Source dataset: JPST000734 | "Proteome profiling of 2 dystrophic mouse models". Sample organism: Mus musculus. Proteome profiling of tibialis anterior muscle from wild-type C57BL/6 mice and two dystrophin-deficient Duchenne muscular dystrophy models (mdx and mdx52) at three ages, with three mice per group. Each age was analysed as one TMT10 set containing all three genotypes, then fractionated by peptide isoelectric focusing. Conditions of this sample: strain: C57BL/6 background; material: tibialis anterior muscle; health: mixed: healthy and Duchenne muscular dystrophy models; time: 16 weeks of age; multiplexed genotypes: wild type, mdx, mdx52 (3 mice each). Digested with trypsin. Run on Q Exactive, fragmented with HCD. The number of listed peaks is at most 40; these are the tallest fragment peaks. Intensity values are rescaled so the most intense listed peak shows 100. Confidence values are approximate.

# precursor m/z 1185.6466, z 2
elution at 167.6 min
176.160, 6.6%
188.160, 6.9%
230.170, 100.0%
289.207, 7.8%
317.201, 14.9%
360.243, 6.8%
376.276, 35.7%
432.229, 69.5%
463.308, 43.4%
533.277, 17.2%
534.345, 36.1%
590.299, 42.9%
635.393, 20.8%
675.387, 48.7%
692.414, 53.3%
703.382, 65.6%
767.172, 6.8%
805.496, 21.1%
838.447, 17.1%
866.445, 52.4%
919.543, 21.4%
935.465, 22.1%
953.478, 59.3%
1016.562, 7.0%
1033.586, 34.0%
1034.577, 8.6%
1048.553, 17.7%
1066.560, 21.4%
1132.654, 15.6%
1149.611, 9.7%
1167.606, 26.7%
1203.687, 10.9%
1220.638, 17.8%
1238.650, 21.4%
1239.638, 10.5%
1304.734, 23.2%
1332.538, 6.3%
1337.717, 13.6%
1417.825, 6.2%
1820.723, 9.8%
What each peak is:
m/z 376.276: y1+ +K(+229.16)
m/z 463.308: y2+ +S
m/z 534.345: y3+ +A
m/z 635.393: y4+ +T
m/z 692.414: y5+ +G
m/z 805.496: y6+ +L
m/z 919.543: y7+ +N
m/z 1033.586: y8+ +N
m/z 1132.654: y9+ +V
m/z 1203.687: y10+ +A
m/z 1304.734: y11+ +T
m/z 1417.825: y12+ +I
m/z 317.201: b1+ +(+229.16)-S
m/z 432.229: b2+ +D
m/z 533.277: b3+ +T
m/z 590.299: b4+ +G
m/z 703.382: b5+ +L
m/z 866.445: b6+ +Y
m/z 953.478: b7+ +S
m/z 1066.560: b8+ +I
m/z 1167.606: b9+ +T
m/z 1238.650: b10+ +A
m/z 1337.717: b11+ +V
m/z 675.387: y5-NH3+
m/z 1016.562: y8-NH3+
m/z 935.465: b7-H2O+
m/z 1048.553: b8-H2O+
m/z 1149.611: b9-H2O+
m/z 1220.638: b10-H2O+
m/z 289.207: a1+
m/z 838.447: a6+
m/z 230.170: intact tag
m/z 1034.577: y8+ iso1
m/z 1239.638: b10+ iso1
Likeliest peptide: (+229.16)-SDTGLYSITAVNNLGTASK(+229.16) (prob. 99%)
Modifications: a TMT 6/10/11-plex tag on the N-terminus and a TMT 6/10/11-plex tag on K19 | Monoisotopic mass: 2369.2844 Da | Bond coverage: 18 of 18 | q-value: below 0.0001 | Source protein: Titin (Ttn, A2ASS6) | Organism: Mus musculus | Residues the ladder does not order: none